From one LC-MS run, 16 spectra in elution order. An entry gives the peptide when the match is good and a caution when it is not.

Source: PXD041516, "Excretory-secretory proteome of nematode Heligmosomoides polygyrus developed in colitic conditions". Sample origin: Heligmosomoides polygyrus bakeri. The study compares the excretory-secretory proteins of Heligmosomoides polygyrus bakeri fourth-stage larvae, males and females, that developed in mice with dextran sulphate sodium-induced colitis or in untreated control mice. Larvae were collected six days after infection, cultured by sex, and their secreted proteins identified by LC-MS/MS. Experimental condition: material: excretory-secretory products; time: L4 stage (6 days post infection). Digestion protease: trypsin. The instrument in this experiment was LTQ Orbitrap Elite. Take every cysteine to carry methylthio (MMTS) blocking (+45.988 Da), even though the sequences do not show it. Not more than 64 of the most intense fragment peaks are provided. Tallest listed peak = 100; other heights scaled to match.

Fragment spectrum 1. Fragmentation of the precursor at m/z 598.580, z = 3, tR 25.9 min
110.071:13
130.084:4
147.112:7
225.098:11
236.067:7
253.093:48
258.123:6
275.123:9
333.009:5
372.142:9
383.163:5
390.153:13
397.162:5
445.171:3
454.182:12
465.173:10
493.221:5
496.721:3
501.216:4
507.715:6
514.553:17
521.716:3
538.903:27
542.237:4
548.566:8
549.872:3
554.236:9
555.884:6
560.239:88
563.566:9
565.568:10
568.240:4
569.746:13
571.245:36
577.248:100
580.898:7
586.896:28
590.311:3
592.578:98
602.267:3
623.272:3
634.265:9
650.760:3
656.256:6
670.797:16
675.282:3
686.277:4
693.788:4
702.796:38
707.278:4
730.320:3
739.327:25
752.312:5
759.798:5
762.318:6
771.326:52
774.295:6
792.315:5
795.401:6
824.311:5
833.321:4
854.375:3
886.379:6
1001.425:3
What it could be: {"DHHHEHNIEEAM[Oxidation]EK with a sodium ion in place of a proton (+21.982 Da) (unlocalised)": "90%"}
Measured neutral mass: 1792.718 Da
Marked peaks: 110.071: immonium H, 130.084: y1-NH3, 147.112: y1, 225.098: a2, 253.093: b2, 275.123: internal HH, 372.142: b3-H2O, 390.153: b3, 397.162: b6²⁺, 454.182: b7²⁺, 501.216: y8²⁺, 514.553: y12³⁺, 560.239: y13³⁺, 569.746: y9²⁺, 577.248: parent-CH4SO³⁺, 592.578: parent-H2O³⁺, 602.267: y10-CH4SO²⁺, 623.272: y5, 634.265: y10²⁺, 650.760: b10²⁺, 656.256: b5, 670.797: y11-CH4SO²⁺, 686.277: b11²⁺, 693.788: y11-H2O²⁺, 702.796: y11²⁺, 739.327: y12-CH4SO²⁺, 759.798: b12²⁺, 762.318: y12-H2O²⁺, 771.326: y12²⁺, 774.295: y6, 824.311: b13²⁺, 1001.425: y8

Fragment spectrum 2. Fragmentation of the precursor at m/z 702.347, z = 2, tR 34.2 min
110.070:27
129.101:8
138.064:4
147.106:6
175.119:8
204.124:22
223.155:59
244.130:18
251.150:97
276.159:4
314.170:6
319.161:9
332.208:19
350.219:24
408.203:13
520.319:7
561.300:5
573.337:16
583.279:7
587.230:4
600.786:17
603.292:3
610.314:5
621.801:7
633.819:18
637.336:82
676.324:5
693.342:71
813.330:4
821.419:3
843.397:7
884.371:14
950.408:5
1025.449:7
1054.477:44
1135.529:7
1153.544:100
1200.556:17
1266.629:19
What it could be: {"HLVGIADDNKDGK with a sodium ion in place of a proton (+21.982 Da) (unlocalised)": "90%"}
Measured neutral mass: 1402.679 Da
Marked peaks: 110.070: immonium H, 129.101: y1-H2O, 223.155: a2, 244.130: internal KD, 251.150: b2, 319.161: y3, 332.208: b3-H2O, 350.219: b3, 520.319: b5, 561.300: y5, 600.786: b11²⁺, 633.819: y12²⁺, 676.324: y6, 693.342: parent-H2O²⁺, 813.330: y7, 843.397: b8, 884.371: y8, 1054.477: y10, 1135.529: y11-H2O, 1153.544: y11, 1200.556: b11, 1266.629: y12

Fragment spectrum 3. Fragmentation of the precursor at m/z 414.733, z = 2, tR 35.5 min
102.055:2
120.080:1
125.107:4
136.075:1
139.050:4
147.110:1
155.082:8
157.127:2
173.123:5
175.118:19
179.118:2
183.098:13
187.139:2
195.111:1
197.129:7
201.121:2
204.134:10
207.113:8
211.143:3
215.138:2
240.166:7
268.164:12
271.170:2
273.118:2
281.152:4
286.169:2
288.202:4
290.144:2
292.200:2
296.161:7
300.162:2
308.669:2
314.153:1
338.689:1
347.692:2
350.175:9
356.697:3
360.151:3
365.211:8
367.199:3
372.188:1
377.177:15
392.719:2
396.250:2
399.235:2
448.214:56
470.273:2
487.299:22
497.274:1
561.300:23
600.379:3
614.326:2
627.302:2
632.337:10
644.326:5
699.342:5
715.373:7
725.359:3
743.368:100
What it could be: {"LT[Dehydrated]AIASDR": "90%"}
Modifications: dehydration on T2
Intensity explained: 39%
Measured neutral mass: 827.451 Da
Stretches of unproven order: none
Marked peaks: 175.118: y1, 179.118: b2-H2O, 197.129: b2, 240.166: a3, 268.164: b3, 273.118: y2-NH3, 281.152: y5²⁺, 290.144: y2, 360.151: y3-NH3, 377.177: y3, 448.214: y4, 561.300: y5, 614.326: y6-H2O, 632.337: y6, 715.373: y7

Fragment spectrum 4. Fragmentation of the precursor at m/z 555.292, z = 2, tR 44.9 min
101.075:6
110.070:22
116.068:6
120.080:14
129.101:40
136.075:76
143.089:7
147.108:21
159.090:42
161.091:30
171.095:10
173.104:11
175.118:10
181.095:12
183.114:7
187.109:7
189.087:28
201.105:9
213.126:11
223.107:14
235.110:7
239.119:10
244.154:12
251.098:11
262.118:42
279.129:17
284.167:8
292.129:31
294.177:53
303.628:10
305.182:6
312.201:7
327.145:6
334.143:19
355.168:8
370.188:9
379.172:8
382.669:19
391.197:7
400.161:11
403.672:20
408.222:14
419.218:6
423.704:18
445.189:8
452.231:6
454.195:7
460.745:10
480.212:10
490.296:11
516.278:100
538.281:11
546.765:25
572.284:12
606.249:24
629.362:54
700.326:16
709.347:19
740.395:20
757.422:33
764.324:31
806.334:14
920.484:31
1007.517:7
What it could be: {"TSYQLPNSAK picked at isotope +1": "90%"}
Modifications: none
Intensity explained: 40%
Measured neutral mass: 1108.569 Da (M+1 peak)
Stretches of unproven order: P6-N7, S8-K10
Marked peaks: 129.101: y1-H2O, 136.075: immonium Y, 161.091: a2, 189.087: b2, 305.182: y3, 334.143: b3-H2O, 452.231: y8-NH3²⁺, 460.745: y8²⁺, 480.212: b4, 516.278: y5, 629.362: y6, 740.395: y7-NH3, 757.422: y7, 920.484: y8, 1007.517: y9

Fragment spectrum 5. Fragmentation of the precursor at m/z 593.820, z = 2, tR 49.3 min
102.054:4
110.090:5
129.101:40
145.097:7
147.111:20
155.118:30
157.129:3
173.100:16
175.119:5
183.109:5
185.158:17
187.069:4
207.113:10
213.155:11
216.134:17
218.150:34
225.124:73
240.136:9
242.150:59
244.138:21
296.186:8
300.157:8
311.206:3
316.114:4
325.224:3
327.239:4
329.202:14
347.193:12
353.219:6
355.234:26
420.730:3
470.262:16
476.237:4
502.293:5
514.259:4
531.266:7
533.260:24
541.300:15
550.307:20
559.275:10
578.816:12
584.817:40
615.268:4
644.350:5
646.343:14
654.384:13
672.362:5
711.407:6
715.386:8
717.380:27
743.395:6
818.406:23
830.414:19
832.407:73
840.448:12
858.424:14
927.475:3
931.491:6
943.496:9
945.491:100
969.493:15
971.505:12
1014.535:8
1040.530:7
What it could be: {"[Delta:H(2)C(2)]-SKIDALGEEAK": "80%"}
Measured neutral mass: 1185.625 Da
Marked peaks: 102.054: immonium E, 129.101: y1-H2O, 147.111: y1, 218.150: y2, 225.124: b2-NH3, 242.150: b2, 300.157: internal IDA, 316.114: internal GEE, 327.239: a3, 347.193: y3, 355.234: b3, 420.730: b8²⁺, 470.262: b4, 476.237: y4, 533.260: y5, 541.300: b5, 584.817: parent-H2O²⁺, 646.343: y6, 654.384: b6, 711.407: b7, 717.380: y7, 832.407: y8, 840.448: b8, 927.475: y9-H2O, 945.491: y9, 969.493: b9, 1040.530: b10

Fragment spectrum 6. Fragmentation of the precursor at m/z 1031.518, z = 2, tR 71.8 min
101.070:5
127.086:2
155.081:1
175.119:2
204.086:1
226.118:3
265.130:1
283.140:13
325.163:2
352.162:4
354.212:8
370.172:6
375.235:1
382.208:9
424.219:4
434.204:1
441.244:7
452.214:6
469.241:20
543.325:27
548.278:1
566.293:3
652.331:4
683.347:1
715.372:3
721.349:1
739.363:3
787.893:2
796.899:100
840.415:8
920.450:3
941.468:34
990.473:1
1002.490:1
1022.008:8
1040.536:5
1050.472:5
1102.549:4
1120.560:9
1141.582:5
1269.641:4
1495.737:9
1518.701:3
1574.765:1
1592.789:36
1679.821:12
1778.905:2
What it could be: {"GPQVSPPEQTVPEGDPASIR picked at isotope +1": "99%"}
Modifications: none
Intensity explained: 93%
Measured neutral mass: 2061.021 Da (M+1 peak)
Stretches of unproven order: G1-P2, P7-E8, P12-E13, G14-D15, P16-A17, S18-I19
Marked peaks: 101.070: immonium Q, 127.086: a2, 155.081: b2, 175.119: y1, 226.118: internal PQ, 265.130: b3-H2O, 283.140: b3, 354.212: a4, 375.235: y3, 382.208: b4, 441.244: a5, 452.214: b5-NH3, 469.241: b5, 543.325: y5, 548.278: b6-H2O, 566.293: b6, 652.331: internal PPEQTV, 715.372: y7, 739.363: y14-H2O²⁺, 787.893: y15-H2O²⁺, 796.899: y15²⁺, 840.415: y16²⁺, 920.450: b9, 941.468: y9, 1022.008: parent-H2O²⁺, 1040.536: y10, 1102.549: b11-H2O, 1120.560: b11, 1141.582: y11, 1269.641: y12, 1495.737: y14, 1518.701: b15, 1574.765: y15-H2O, 1592.789: y15, 1679.821: y16, 1778.905: y17

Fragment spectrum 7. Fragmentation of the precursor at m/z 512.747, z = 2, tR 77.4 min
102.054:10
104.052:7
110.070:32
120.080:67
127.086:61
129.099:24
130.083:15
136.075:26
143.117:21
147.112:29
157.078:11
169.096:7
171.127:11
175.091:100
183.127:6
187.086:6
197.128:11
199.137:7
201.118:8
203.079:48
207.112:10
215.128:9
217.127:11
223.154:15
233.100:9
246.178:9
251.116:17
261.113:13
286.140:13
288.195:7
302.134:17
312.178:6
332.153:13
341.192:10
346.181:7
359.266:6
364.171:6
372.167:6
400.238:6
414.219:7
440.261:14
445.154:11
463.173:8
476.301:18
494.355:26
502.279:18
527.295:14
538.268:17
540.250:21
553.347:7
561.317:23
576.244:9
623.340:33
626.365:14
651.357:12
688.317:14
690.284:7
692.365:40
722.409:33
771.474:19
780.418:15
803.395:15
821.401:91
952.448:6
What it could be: {"AMEMSDLVK picked at isotope +1": "99%"}
Modifications: none
Intensity explained: 30%
Measured neutral mass: 1023.479 Da (M+1 peak)
Stretches of unproven order: S5-D6
Marked peaks: 102.054: immonium E, 104.052: immonium M, 147.112: y1, 175.091: a2, 246.178: y2, 359.266: y3, 445.154: b4-H2O, 463.173: b4, 561.317: y5, 692.365: y6, 803.395: y7-H2O, 821.401: y7, 952.448: y8

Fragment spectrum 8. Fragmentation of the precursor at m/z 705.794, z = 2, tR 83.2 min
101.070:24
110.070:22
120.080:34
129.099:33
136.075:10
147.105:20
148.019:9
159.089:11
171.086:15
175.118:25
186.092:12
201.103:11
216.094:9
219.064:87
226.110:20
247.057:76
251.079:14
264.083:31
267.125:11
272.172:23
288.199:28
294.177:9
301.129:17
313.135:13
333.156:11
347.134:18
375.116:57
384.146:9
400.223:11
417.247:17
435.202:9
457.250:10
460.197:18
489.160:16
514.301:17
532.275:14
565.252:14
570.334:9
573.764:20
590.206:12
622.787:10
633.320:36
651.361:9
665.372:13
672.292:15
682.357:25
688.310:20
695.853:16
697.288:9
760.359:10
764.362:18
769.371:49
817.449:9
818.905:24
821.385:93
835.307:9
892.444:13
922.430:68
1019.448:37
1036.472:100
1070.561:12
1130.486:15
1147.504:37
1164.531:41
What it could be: {"[Delta:H(2)C(2)]-CAQNTGMTDELR": "90%"}
Modifications: an acetaldehyde adduct on the N-terminus
Intensity explained: 53%
Measured neutral mass: 1409.573 Da
Stretches of unproven order: C1-A2, E10-L11
Marked peaks: 101.070: immonium Q, 175.118: y1, 219.064: a2, 247.057: b2, 375.116: b3, 400.223: y3-NH3, 417.247: y3, 489.160: b4, 532.275: y4, 573.764: y10-H2O²⁺, 590.206: b5, 633.320: y5, 697.288: parent-NH3²⁺, 764.362: y6, 821.385: y7, 922.430: y8, 1019.448: y9-NH3, 1036.472: y9, 1147.504: y10-NH3, 1164.531: y10

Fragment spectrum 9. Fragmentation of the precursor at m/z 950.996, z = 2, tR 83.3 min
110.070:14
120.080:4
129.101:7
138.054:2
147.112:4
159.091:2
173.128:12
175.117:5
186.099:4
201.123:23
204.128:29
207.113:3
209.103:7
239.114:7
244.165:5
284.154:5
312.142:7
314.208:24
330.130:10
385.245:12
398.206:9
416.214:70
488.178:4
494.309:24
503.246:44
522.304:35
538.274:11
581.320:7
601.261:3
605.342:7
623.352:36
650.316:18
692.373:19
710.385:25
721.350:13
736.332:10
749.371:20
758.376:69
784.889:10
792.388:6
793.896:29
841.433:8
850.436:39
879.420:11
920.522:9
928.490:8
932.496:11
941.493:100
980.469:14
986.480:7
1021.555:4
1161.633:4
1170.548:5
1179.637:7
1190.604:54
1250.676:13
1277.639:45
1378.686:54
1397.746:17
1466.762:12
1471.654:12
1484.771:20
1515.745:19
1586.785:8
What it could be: {"TVLAHTSPITSAAFSPDGK picked at isotope +1": "99%"}
Modifications: none
Intensity explained: 88%
Measured neutral mass: 1899.977 Da (M+1 peak)
Stretches of unproven order: T1-V2, P8-I9, P16-G18
Marked peaks: 110.070: immonium H, 120.080: immonium F, 129.101: y1-H2O, 147.112: y1, 173.128: a2, 201.123: b2, 209.103: internal AH, 239.114: internal HT, 314.208: b3, 385.245: b4, 398.206: y4-H2O, 416.214: y4, 494.309: a5, 503.246: y5, 522.304: b5, 538.274: y11-H2O²⁺, 581.320: b12-H2O²⁺, 605.342: b6-H2O, 623.352: b6, 650.316: y6, 692.373: b7-H2O, 710.385: b7, 721.350: y7, 749.371: y15-H2O²⁺, 758.376: y15²⁺, 784.889: y16-H2O²⁺, 792.388: y8, 793.896: y16²⁺, 841.433: y17-H2O²⁺, 850.436: y17²⁺, 879.420: y9, 920.522: b9, 941.493: parent-H2O²⁺, 980.469: y10, 1161.633: b12-H2O, 1179.637: b12, 1190.604: y12, 1250.676: b13, 1277.639: y13, 1378.686: y14, 1397.746: b14, 1466.762: b15-H2O, 1484.771: b15, 1515.745: y15, 1586.785: y16

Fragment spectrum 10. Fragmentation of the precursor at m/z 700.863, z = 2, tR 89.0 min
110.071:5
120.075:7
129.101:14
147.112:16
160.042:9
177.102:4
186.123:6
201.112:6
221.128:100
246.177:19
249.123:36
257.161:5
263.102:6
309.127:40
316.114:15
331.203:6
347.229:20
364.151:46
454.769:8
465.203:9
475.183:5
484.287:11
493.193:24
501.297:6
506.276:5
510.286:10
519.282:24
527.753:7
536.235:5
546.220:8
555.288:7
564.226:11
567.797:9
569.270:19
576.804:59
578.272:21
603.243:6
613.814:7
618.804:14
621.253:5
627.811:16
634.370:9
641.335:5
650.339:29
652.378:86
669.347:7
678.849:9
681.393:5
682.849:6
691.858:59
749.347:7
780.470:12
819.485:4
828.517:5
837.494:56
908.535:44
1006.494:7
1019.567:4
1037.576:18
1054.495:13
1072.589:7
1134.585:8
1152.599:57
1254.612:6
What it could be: {"TFDEAGKPAHTVK": "99%"}
Modifications: none
Intensity explained: 83%
Measured neutral mass: 1399.711 Da
Stretches of unproven order: P8-A9
Marked peaks: 110.071: immonium H, 129.101: y1-H2O, 147.112: y1, 186.123: internal GK, 221.128: a2, 249.123: b2, 257.161: internal AGK, 263.102: internal FD, 316.114: internal DEA, 347.229: y3, 364.151: b3, 454.769: y9²⁺, 475.183: b4-H2O, 484.287: y4, 493.193: b4, 510.286: y10-H2O²⁺, 527.753: b10²⁺, 536.235: a5, 546.220: b5-H2O, 564.226: b5, 567.797: y11-H2O²⁺, 569.270: b11-H2O²⁺, 576.804: y11²⁺, 578.272: b11²⁺, 603.243: b6-H2O, 618.804: b12-H2O²⁺, 621.253: b6, 627.811: b12²⁺, 634.370: y6-H2O, 641.335: y12-H2O²⁺, 650.339: y12²⁺, 652.378: y6, 691.858: parent-H2O²⁺, 749.347: b7, 780.470: y7, 819.485: y8-H2O, 837.494: y8, 908.535: y9, 1019.567: y10-H2O, 1037.576: y10, 1054.495: b10, 1134.585: y11-H2O, 1152.599: y11, 1254.612: b12

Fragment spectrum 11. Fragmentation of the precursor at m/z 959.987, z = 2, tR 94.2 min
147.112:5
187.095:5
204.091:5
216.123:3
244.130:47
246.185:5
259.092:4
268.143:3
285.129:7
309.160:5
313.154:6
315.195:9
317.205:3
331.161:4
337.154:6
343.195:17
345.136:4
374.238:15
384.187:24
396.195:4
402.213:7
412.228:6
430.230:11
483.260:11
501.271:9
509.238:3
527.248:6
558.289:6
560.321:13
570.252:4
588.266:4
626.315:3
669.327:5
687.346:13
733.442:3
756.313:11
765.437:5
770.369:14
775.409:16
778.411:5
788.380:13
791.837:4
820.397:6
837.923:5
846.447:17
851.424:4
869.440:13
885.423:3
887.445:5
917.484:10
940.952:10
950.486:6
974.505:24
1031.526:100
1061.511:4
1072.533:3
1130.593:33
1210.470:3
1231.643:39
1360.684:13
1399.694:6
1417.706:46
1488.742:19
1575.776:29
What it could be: {"SGVVSAGETVGGAASGAWGAVK picked at isotope +1": "99%"}
Modifications: none
Intensity explained: 73%
Measured neutral mass: 1917.959 Da (M+1 peak)
Stretches of unproven order: S1-V3, S15-A17, G19-V21
Marked peaks: 147.112: y1, 244.130: b3, 343.195: b4, 374.238: y4, 430.230: b5, 483.260: b6-H2O, 501.271: b6, 558.289: b7, 560.321: y5, 669.327: b8-H2O, 770.369: b9-H2O, 775.409: y8, 788.380: b9, 837.923: y19²⁺, 846.447: y9, 869.440: b10-H2O, 887.445: b10, 917.484: y10, 950.486: parent-H2O²⁺, 974.505: y11, 1031.526: y12, 1072.533: b13, 1130.593: y13, 1231.643: y14, 1360.684: y15, 1399.694: y16-H2O, 1417.706: y16, 1488.742: y17, 1575.776: y18

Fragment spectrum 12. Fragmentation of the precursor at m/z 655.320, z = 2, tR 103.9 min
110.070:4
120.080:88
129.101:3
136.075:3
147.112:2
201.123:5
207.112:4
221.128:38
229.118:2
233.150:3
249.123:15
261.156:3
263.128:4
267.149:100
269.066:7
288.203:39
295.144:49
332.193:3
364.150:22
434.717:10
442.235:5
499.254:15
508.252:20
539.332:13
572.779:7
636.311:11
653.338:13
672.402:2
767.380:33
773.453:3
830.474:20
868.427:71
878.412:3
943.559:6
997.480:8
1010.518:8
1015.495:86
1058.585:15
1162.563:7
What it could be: {"FFFTNHP[Oxidation]DLR": "70%", "FFFTNH[Oxidation]PDLR": "5%"}
The peaks do not settle the modification site.
Measured neutral mass: 1308.625 Da
Marked peaks (top candidate): 110.070: immonium H, 120.080: immonium F, 201.123: internal DL-CO, 221.128: internal FT-CO, 229.118: internal DL, 249.123: internal FT, 267.149: a2, 288.203: y2, 295.144: b2, 434.717: y7²⁺, 499.254: y4-NH3, 508.252: y8²⁺, 572.779: y9-H2O²⁺, 636.311: y5-NH3, 653.338: y5, 767.380: y6, 868.427: y7, 997.480: y8-H2O, 1015.495: y8, 1162.563: y9

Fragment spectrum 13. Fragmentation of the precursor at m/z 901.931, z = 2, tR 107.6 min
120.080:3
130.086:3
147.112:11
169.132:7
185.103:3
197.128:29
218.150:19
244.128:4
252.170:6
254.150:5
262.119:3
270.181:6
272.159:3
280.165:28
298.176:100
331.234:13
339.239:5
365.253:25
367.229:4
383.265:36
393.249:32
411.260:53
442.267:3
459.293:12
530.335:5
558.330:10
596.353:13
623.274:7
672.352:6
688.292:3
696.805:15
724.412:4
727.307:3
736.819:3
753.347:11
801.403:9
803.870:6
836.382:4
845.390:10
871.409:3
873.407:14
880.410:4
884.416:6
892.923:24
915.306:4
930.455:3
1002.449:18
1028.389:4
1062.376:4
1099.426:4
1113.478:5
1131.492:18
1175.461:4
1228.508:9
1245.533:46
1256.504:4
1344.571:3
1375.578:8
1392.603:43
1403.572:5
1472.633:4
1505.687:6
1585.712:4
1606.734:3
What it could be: {"[Delta:H(2)C(2)]-LGTLFNEECQHQLAK": "55%"}
Measured neutral mass: 1801.847 Da
Marked peaks: 120.080: immonium F, 130.086: y1-NH3, 147.112: y1, 169.132: a2, 197.128: b2, 218.150: y2, 254.150: internal GTL-H2O, 262.119: internal FN, 270.181: a3, 272.159: internal GTL, 280.165: b3-H2O, 298.176: b3, 331.234: y3, 383.265: a4, 393.249: b4-H2O, 411.260: b4, 442.267: y4-NH3, 459.293: y4, 530.335: a5, 558.330: b5, 596.353: y5, 623.274: y10²⁺, 688.292: y11-NH3²⁺, 696.805: y11²⁺, 724.412: y6, 736.819: b12²⁺, 753.347: y12²⁺, 803.870: y13²⁺, 873.407: y7, 892.923: parent-H2O²⁺, 930.455: b8, 1002.449: y8, 1113.478: y9-H2O, 1131.492: y9, 1228.508: y10-NH3, 1245.533: y10, 1344.571: b11, 1375.578: y11-NH3, 1392.603: y11, 1472.633: b12, 1505.687: y12, 1585.712: b13, 1606.734: y13

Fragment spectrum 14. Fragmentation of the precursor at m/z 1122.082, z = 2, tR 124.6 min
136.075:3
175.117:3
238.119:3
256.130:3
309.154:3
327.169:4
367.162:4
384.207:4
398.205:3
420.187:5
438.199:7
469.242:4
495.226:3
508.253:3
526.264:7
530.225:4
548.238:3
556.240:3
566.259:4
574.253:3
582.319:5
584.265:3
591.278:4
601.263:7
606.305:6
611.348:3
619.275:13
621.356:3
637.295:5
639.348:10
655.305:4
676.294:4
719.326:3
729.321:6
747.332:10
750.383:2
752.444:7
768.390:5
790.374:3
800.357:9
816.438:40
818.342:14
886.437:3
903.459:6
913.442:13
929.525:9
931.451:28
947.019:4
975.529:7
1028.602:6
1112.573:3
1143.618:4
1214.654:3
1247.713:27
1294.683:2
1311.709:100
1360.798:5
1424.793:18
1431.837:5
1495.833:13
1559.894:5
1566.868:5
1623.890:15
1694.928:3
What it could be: {"YEGPTAGAALPADVLPLGNM[Oxidation]IR picked at isotope +1": "98%"}
Modifications: oxidation on M20
Intensity explained: 79%
Measured neutral mass: 2242.149 Da (M+1 peak)
Stretches of unproven order: Y1-E2, P4-T5, P16-L17, G18-I21
Marked peaks: 136.075: immonium Y, 175.117: y1, 238.119: internal GPT-H2O, 256.130: internal GPT, 327.169: internal GPTA, 398.205: internal PTAGA, 469.242: internal PTAGAA, 530.225: b5-H2O, 548.238: b5, 591.278: a6, 601.263: b6-H2O, 606.305: y5, 619.275: b6, 676.294: b7, 729.321: b8-H2O, 747.332: b8, 752.444: y7-CH4SO, 800.357: b9-H2O, 816.438: y7, 903.459: a10, 913.442: b10-H2O, 929.525: y8, 931.451: b10, 947.019: y19²⁺, 975.529: y20²⁺, 1028.602: y9, 1112.573: parent-H2O²⁺, 1143.618: y10, 1214.654: y11, 1247.713: y12-CH4SO, 1294.683: y12-NH3, 1311.709: y12, 1360.798: y13-CH4SO, 1424.793: y13, 1431.837: y14-CH4SO, 1495.833: y14, 1559.894: y16-CH4SO, 1566.868: y15, 1623.890: y16, 1694.928: y17

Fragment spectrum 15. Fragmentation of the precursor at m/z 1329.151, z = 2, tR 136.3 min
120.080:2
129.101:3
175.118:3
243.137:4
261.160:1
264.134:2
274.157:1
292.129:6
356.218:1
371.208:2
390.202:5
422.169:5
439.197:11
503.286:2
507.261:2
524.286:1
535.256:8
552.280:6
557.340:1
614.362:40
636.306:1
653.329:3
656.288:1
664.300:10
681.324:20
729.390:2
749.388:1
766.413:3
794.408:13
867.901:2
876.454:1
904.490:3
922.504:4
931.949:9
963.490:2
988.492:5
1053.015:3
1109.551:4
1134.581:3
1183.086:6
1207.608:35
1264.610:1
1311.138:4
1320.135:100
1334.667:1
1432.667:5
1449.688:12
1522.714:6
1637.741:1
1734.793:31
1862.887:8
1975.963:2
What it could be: {"QYFLEIKPDAEDPFSFDGPSVVR picked at isotope +1": "99%"}
Modifications: none
Intensity explained: 95%
Measured neutral mass: 2656.287 Da (M+1 peak)
Stretches of unproven order: A10-E11, P13-F14, P19-V22
Marked peaks: 120.080: immonium F, 175.118: y1, 261.160: internal FL, 264.134: a2, 292.129: b2, 356.218: internal LEI, 390.202: internal FLE, 422.169: b3-NH3, 439.197: b3, 503.286: internal FLEI, 524.286: a4, 535.256: b4-NH3, 552.280: b4, 557.340: y5, 614.362: y6, 653.329: a5, 664.300: b5-NH3, 681.324: b5, 729.390: y7, 766.413: a6, 794.408: b6, 867.901: y16²⁺, 876.454: y8, 904.490: b7-H2O, 922.504: b7, 931.949: y17²⁺, 963.490: y9, 988.492: y18²⁺, 1053.015: y19²⁺, 1109.551: y20²⁺, 1134.581: b9, 1183.086: y21²⁺, 1207.608: y11, 1264.610: y22²⁺, 1320.135: parent-NH3²⁺, 1334.667: b11, 1432.667: b12-NH3, 1449.688: b12, 1522.714: y14, 1637.741: y15, 1734.793: y16, 1862.887: y17, 1975.963: y18

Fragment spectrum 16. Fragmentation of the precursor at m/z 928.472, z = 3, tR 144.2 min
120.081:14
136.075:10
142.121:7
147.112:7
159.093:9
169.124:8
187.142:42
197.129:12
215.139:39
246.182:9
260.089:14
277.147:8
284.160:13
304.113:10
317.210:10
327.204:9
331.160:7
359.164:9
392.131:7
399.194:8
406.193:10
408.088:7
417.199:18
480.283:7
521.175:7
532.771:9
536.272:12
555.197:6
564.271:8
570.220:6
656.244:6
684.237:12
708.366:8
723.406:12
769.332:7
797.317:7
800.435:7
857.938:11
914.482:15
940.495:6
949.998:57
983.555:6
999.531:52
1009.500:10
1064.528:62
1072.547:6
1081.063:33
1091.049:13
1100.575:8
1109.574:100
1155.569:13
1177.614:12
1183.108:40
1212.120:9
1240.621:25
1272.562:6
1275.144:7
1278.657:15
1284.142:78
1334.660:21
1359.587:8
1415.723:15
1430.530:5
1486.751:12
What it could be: {"LTSDFGYVALDIAHTIPEDSGVYAVK picked at isotope +2": "99%"}
Modifications: none
Intensity explained: 78%
Measured neutral mass: 2782.394 Da (M+2 peak)
Stretches of unproven order: D11-I12, P17-D19, S20-V22, Y23-A24
Marked peaks: 120.081: immonium F, 136.075: immonium Y, 147.112: y1, 187.142: a2, 197.129: b2-H2O, 215.139: b2, 246.182: y2, 260.089: internal DSG, 284.160: b3-H2O, 304.113: internal TSD, 399.194: b4-H2O, 417.199: b4, 480.283: y4, 532.771: y10²⁺, 536.272: a5, 564.271: b5, 708.366: y13²⁺, 723.406: y7, 857.938: y16²⁺, 914.482: y17²⁺, 949.998: y18²⁺, 999.531: y19²⁺, 1064.528: y10, 1072.547: y20-NH3²⁺, 1081.063: y20²⁺, 1100.575: y21-H2O²⁺, 1109.574: y21²⁺, 1177.614: y11, 1183.108: y22²⁺, 1240.621: y23²⁺, 1275.144: y24-H2O²⁺, 1278.657: y12, 1284.142: y24²⁺, 1334.660: y25²⁺, 1415.723: y13, 1486.751: y14